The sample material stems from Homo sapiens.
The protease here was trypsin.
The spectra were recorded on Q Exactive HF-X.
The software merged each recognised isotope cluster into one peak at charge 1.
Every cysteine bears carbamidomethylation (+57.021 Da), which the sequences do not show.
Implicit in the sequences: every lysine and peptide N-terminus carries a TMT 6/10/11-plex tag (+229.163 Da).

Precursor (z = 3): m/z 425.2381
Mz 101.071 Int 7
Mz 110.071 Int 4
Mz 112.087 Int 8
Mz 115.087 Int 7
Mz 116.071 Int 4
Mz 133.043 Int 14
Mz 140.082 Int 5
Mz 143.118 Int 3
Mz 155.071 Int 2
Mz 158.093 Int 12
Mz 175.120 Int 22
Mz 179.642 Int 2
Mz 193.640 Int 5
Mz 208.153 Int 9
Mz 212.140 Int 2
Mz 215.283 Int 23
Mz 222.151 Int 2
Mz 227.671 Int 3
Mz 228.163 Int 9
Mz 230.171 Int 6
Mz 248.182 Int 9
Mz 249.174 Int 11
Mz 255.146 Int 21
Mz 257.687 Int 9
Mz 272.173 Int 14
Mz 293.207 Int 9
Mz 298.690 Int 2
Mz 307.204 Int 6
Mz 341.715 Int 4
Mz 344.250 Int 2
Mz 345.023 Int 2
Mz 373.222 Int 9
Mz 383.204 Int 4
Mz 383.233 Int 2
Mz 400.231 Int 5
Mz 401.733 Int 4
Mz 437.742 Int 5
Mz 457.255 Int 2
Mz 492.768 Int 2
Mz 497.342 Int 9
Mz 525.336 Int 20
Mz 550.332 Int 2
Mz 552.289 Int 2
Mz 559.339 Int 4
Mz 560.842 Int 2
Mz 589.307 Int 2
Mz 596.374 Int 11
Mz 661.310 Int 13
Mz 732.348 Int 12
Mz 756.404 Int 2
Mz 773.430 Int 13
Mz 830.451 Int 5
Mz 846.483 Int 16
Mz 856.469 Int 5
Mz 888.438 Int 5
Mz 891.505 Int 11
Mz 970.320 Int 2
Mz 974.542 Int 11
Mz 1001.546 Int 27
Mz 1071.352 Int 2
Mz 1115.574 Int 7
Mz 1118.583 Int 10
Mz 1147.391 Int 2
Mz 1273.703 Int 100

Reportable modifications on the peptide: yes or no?
No, none.

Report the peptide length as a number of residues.
9 amino acid residues.

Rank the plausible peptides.
RGVACTQPR (prob. 0.99)

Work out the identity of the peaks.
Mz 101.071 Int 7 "immonium Q"
Mz 110.071 Int 4 "unassigned"
Mz 112.087 Int 8 "immonium R-NH3"
Mz 115.087 Int 7 "unassigned"
Mz 116.071 Int 4 "unassigned"
Mz 133.043 Int 14 "immonium C(cam)"
Mz 140.082 Int 5 "unassigned"
Mz 143.118 Int 3 "unassigned"
Mz 155.071 Int 2 "unassigned"
Mz 158.093 Int 12 "y1-NH3"
Mz 175.120 Int 22 "y1"
Mz 179.642 Int 2 "unassigned"
Mz 193.640 Int 5 "b1(2+)"
Mz 208.153 Int 9 "unassigned"
Mz 212.140 Int 2 "unassigned"
Mz 215.283 Int 23 "unassigned"
Mz 222.151 Int 2 "b2(2+)"
Mz 227.671 Int 3 "unassigned"
Mz 228.163 Int 9 "unassigned"
Mz 230.171 Int 6 "tag ion"
Mz 248.182 Int 9 "unassigned"
Mz 249.174 Int 11 "unassigned"
Mz 255.146 Int 21 "y2-NH3"
Mz 257.687 Int 9 "unassigned"
Mz 272.173 Int 14 "y2"
Mz 293.207 Int 9 "unassigned"
Mz 298.690 Int 2 "b4-NH3(2+)"
Mz 307.204 Int 6 "b4(2+)"
Mz 341.715 Int 4 "unassigned"
Mz 344.250 Int 2 "unassigned"
Mz 345.023 Int 2 "unassigned"
Mz 373.222 Int 9 "unassigned"
Mz 383.204 Int 4 "y3-NH3"
Mz 383.233 Int 2 "unassigned"
Mz 400.231 Int 5 "y3"
Mz 401.733 Int 4 "unassigned"
Mz 437.742 Int 5 "b6(2+)"
Mz 457.255 Int 2 "unassigned"
Mz 492.768 Int 2 "b7-H2O(2+)"
Mz 497.342 Int 9 "unassigned"
Mz 525.336 Int 20 "b3-NH3"
Mz 550.332 Int 2 "unassigned"
Mz 552.289 Int 2 "unassigned"
Mz 559.339 Int 4 "unassigned"
Mz 560.842 Int 2 "unassigned"
Mz 589.307 Int 2 "unassigned"
Mz 596.374 Int 11 "b4-NH3"
Mz 661.310 Int 13 "y5"
Mz 732.348 Int 12 "y6"
Mz 756.404 Int 2 "b5-NH3"
Mz 773.430 Int 13 "b5"
Mz 830.451 Int 5 "unassigned"
Mz 846.483 Int 16 "unassigned"
Mz 856.469 Int 5 "b6-H2O"
Mz 888.438 Int 5 "y8"
Mz 891.505 Int 11 "unassigned"
Mz 970.320 Int 2 "unassigned"
Mz 974.542 Int 11 "unassigned"
Mz 1001.546 Int 27 "unassigned"
Mz 1071.352 Int 2 "unassigned"
Mz 1115.574 Int 7 "unassigned"
Mz 1118.583 Int 10 "unassigned"
Mz 1147.391 Int 2 "unassigned"
Mz 1273.703 Int 100 "precursor"